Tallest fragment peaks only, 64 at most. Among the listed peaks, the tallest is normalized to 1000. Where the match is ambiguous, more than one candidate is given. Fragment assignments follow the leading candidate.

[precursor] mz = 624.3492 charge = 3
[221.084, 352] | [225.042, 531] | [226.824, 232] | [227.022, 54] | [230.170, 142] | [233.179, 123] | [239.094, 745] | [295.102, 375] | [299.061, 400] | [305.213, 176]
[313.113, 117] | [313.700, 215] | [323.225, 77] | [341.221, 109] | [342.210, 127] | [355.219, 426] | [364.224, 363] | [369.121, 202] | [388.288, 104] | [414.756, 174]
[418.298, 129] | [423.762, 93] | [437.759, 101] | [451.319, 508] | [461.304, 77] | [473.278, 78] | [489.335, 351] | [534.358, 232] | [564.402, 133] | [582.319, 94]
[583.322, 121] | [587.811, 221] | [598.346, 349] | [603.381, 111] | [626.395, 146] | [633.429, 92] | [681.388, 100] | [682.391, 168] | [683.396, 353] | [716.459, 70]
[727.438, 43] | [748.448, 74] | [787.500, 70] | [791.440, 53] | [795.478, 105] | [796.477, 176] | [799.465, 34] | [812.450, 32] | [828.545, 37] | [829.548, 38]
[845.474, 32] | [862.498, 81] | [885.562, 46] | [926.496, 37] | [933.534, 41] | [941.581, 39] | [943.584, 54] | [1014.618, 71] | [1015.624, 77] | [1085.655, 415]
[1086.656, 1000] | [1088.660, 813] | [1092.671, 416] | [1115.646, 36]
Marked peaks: {"451.32": "y1", "812.45": "y4", "926.50": "y5", "418.30": "b1", "489.34": "b2", "626.40": "b3", "313.70": "b3++", "727.44": "b4", "364.22": "b4++", "437.76": "b5++", "473.28": "b6++", "587.81": "b8++", "534.36": "y2-CH4SO", "633.43": "y3-CH4SO", "748.45": "y4-CH4SO", "862.50": "y5-CH4SO", "933.53": "y6-CH4SO", "355.22": "b4-H2O++", "305.21": "intact tag"}
Possible identities: {"[TMTpro]-IAHTFANDVM[Oxidation]K[TMTpro]": "99%"}
Elemental formula: C71[13C]14H137N17[15N]4O23S; Calculated mass: 1870.0268 Da; Mass error: -0.5 ppm; Protein match: Tol-Pal system protein TolB (tolB, Q6MRB2); Position in protein: 161-171; Protein's organism: Bdellovibrio bacteriovorus; Precursor neutral mass: 1870.026 Da; Residues the ladder does not order: V9-M10

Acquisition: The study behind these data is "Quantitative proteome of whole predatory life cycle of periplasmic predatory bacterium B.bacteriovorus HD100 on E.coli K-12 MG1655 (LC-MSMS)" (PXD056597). This one is from Bdellovibrio bacteriovorus HD100. Sample conditions: strain: HD100 and K-12 MG1655; material: cell pellet; genotype: wild type; medium: Ca/HEPES buffer. Proteins were digested with trypsin. Run on Orbitrap Fusion Lumos.